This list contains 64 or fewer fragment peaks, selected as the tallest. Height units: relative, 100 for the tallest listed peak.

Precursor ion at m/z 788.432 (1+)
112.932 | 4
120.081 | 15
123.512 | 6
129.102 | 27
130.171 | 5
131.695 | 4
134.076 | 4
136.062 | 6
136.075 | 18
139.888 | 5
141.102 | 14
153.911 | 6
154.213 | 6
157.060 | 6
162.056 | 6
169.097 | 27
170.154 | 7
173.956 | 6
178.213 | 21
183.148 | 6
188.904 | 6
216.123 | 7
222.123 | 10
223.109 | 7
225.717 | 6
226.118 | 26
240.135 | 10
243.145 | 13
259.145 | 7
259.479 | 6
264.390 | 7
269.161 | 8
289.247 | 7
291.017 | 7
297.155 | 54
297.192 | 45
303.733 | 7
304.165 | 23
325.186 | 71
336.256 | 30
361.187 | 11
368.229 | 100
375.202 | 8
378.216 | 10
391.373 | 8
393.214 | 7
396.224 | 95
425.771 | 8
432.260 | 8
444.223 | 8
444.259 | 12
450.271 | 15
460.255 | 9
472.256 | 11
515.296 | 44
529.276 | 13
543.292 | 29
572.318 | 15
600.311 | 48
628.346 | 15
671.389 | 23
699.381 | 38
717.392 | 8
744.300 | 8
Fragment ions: 120.08 imm(F); 141.10 a2; 169.10 b2; 226.12 PAG internal; 240.14 b3; 269.16 a4; 297.16 b4; 304.17 GVF internal; 325.19 PAGV internal; 361.19 GVFG internal; 368.23 a5; 375.20 y4-18; 378.22 b5-18; 393.21 y4; 396.22 b5; 472.26 PAGVF internal; 515.30 a6; 529.28 PAGVFG internal; 543.29 b6; 572.32 a7; 600.31 b7; 671.39 a8; 699.38 b8; 717.39 y8
Candidates, best first:
1) APAGVFGVA: 99%
Modified residues: none
Formula: C37H57N9O10
Intensity explained: 64%
Bonds covered: 8 of 8
Source protein: GPI alpha-1,4-mannosyltransferase I, catalytic subunit (PIGM, Q9H3S5)
Location: 17-25
Species: Homo sapiens
Measured neutral mass: 787.425 Da
Residues the ladder does not order: none

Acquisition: Origin (species): Homo sapiens. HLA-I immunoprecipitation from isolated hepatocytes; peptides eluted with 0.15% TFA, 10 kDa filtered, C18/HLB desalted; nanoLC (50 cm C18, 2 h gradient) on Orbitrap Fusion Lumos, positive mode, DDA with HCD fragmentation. Recorded for this sample: extract: HLA-I bound peptides (immunoprecipitation). These peptides were analyzed without prior protease digestion. Spectra were recorded on Orbitrap Fusion Lumos using HCD fragmentation.